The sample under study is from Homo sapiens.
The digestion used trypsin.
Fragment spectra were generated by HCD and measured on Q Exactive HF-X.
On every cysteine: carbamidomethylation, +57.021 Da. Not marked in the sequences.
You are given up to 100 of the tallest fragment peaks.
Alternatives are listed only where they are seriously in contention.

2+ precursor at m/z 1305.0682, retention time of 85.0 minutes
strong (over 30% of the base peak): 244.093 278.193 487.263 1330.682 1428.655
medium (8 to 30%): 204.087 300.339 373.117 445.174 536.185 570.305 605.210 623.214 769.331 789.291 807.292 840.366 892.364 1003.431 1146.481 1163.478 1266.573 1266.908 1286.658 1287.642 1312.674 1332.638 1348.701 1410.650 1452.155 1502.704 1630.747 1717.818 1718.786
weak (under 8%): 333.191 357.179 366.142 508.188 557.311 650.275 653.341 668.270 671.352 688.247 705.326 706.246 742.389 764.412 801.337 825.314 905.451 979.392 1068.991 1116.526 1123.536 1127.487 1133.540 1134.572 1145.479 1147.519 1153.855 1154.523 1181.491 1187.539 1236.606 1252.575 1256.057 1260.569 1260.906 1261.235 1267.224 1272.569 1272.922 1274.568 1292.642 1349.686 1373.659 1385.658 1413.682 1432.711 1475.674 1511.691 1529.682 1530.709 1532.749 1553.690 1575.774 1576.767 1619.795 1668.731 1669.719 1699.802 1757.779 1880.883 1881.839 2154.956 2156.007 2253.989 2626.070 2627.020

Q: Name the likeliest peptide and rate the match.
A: DQLPDCYSTTPGGTLYATT[Phospho]PGGTR
Match probability: 0.98

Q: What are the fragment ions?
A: 333.191: y3, 487.263: y5, 668.270: y6, 769.331: y7, 840.366: y8, 1003.431: y9, 1116.526: y10, 1274.568: y12, 1428.655: y14, 1529.682: y15, 1630.747: y16, 1717.818: y17, 1880.883: y18, 244.093: b2, 357.179: b3, 892.364: b7, 979.392: b8, 1181.491: b10, 570.305: y6-H3PO4, 650.275: y6-H2O, 671.352: y7-H3PO4, 742.389: y8-H3PO4, 905.451: y9-H3PO4, 1330.682: y14-H3PO4, 1410.650: y14-H2O, 1511.691: y15-H2O, 1532.749: y16-H3PO4, 1619.795: y17-H3PO4, 1699.802: y17-H2O, 2154.956: y21-H3PO4, 1163.478: b10-H2O, 1256.057: precursor-H3PO4^2+, 373.117: internal PDC, 536.185: internal PDCY, 623.214: internal PDCYS

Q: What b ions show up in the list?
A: b2, b3, b7, b8 and b10.

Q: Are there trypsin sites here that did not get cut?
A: No site was missed.

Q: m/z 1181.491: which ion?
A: At m/z 1181.491: b10, corresponding to the first 10 residues (DQLPDCYSTT), charge 1+.